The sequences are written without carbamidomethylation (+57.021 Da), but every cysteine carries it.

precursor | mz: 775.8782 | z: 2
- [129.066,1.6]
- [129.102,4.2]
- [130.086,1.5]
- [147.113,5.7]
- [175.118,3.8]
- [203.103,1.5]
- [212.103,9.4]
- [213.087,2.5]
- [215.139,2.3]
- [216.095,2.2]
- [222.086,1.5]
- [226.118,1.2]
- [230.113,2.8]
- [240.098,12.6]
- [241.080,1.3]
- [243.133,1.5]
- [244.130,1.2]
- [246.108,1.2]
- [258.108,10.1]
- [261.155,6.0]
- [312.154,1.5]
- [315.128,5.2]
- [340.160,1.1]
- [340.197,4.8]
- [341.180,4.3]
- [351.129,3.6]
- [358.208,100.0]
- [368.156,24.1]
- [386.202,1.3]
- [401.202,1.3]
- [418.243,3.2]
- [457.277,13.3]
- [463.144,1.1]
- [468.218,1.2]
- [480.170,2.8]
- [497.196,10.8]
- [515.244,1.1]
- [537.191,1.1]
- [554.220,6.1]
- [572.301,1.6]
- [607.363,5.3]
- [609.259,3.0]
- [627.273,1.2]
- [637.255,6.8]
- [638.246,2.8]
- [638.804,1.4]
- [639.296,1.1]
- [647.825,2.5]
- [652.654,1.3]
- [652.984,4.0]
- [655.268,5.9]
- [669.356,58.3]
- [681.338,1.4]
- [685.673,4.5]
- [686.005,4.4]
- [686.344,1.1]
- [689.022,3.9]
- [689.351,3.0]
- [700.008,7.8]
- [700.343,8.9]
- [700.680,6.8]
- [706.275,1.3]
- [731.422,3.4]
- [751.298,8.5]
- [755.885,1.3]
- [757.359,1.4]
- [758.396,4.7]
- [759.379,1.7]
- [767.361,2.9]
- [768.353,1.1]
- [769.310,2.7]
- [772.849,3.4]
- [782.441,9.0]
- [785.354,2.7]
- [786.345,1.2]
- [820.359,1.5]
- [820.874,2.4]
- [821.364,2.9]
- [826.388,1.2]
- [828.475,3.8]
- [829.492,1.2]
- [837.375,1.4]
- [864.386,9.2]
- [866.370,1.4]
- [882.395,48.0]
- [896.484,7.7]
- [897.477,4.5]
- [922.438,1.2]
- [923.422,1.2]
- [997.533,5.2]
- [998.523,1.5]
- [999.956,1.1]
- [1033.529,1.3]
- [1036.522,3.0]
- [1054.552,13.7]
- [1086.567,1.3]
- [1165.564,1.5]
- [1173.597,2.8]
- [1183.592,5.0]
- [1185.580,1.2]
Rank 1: (-17.03)-QQQEGTNLPDVPNK
Reliability: almost certain
Close rivals: n/a
Elemental formula: C65H103N19O25; Intensity explained: 75%; Backbone bonds with an ion: 12 of 13; Source protein: Zinc finger protein 462 (ZNF462, Q96JM2); Location: 278-291; Neutral mass: 1549.742 Da; Order not shown by the fragments: Q1-Q2
Matched peaks:
129.102,y1-H2O+
130.086,y1-NH3+
147.113,y1+
212.103,a2+
213.087,int PD
222.086,b2-H2O+
230.113,int QE-CO
240.098,b2+
244.130,y2-NH3+
258.108,int QE
261.155,y2+
312.154,int PDV
315.128,int QEG
340.160,a3+
340.197,y3-H2O+
341.180,y3-NH3+
351.129,b3-NH3+
358.208,y3+
368.156,b3+
386.202,int GTNL
457.277,y4+
480.170,b4-NH3+
497.196,b4+
537.191,b5-NH3+
554.220,b5+
572.301,y5+
627.273,a6+
637.255,b6-H2O+
638.246,b6-NH3+
655.268,b6+
669.356,y6+
751.298,b7-H2O+
767.361,p-NH3++
769.310,b7+
782.441,y7+
864.386,b8-H2O+
882.395,b8+
896.484,y8+
997.533,y9+
1054.552,y10+
1183.592,y11+

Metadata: Origin (species): Homo sapiens. Sample conditions: strain: U2OS; treatment: hydroxyurea; time: 24 h; extract: His10-SUMO-2 conjugate purification (denaturing). Enzyme: trypsin. Fragmentation type: HCD.